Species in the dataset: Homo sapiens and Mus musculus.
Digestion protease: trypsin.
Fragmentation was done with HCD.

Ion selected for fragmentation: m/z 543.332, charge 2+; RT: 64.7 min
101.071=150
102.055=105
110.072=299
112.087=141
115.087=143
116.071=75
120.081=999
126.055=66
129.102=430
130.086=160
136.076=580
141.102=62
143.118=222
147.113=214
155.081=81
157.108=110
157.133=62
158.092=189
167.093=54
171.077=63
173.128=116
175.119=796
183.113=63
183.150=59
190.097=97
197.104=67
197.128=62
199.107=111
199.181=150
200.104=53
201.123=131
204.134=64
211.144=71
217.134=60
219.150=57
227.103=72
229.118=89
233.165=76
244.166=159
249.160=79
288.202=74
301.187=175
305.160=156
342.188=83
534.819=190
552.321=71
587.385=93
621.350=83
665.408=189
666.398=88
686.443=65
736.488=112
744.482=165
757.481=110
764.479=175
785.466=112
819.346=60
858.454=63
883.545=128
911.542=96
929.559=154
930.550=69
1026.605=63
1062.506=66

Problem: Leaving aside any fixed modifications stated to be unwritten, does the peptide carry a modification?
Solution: No, there is none to report.

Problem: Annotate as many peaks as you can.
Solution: [(101.071, "imm. Q"), (112.087, "imm. R-NH3"), (120.081, "imm. F"), (157.108, "y1-H2O"), (158.092, "y1-NH3"), (175.119, "y1"), (197.104, "b2-NH3"), (305.160, "y2-NH3"), (342.188, "b3"), (534.819, "precursor-NH3^2"), (552.321, "b5"), (665.408, "b6"), (736.488, "a7"), (744.482, "y6"), (764.479, "b7"), (911.542, "b8"), (929.559, "y8")]

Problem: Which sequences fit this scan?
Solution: RGQPLLVFR
Match confidence: secure
Runners-up: none

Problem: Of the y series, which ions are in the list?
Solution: y1, y6 and y8.